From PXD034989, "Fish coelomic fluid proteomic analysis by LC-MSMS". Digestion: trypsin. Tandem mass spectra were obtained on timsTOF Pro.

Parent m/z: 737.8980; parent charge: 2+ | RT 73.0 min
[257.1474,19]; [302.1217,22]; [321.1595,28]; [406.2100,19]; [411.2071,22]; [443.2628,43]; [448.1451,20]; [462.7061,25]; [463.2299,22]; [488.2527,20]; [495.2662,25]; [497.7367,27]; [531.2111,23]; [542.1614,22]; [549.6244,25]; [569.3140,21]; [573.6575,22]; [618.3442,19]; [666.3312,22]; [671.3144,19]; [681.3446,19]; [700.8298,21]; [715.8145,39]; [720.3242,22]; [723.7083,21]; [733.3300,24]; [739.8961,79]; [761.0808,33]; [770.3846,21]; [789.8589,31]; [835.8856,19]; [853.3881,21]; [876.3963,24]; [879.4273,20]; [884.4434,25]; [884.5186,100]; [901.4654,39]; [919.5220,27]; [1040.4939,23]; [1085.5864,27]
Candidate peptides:
1. IEFSNPVSLDVVR [90%]
Modified residues: none | Formula: C66H107N17O21 | Calculated mass: 1473.7827 Da | Matched intensity: 17% | Bond coverage: 3 of 12 | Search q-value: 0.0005
Matched peaks: {"y_8": 884.52, "y_10": 1085.59, "b_7-NH3": 770.38, "y_12++": 681.34, "b_6-NH3": 671.31}